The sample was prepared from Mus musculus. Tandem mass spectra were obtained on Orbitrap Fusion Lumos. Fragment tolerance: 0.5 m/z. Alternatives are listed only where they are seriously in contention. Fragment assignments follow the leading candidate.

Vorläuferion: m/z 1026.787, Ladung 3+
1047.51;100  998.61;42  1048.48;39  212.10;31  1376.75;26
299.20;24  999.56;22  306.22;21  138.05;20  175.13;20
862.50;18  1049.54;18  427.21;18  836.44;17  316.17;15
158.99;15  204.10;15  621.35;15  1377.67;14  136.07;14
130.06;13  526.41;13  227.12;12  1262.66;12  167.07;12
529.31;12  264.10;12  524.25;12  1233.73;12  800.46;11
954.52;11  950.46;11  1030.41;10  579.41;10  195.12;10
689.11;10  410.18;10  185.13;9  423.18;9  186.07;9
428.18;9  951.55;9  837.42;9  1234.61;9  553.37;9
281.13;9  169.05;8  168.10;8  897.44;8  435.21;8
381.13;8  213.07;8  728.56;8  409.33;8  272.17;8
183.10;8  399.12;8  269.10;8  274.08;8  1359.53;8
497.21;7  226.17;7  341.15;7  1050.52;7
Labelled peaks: 175.13 is y1; 306.22 is y2; 435.21 is y3; 621.35 is y5; 836.44 is y7; 950.46 is y8; 1047.51 is y9; 524.25 is y9++; 1262.66 is y11; 1376.75 is y12; 1233.73 is y22++; 897.44 is b8-H3PO4; 954.52 is b9-H3PO4; 526.41 is b10-H3PO4++; 689.11 is b13-H3PO4++ or y12++; 837.42 is y7 isotope; 1048.48 is y9 isotope; 1377.67 is y12 isotope
Proposed peptides:
1. TGTWS(ph)PERGPPIDMPNSQPNSQSVEMR (0.75)
2. TGT(ph)WSPERGPPIDMPNSQPNSQSVEMR (0.20)
Localization is not certain.
From protein: Voltage-dependent P/Q-type calcium channel subunit alpha-1A (Cacna1a, P97445)
Position in protein: 1994-2020
Organism: Mus musculus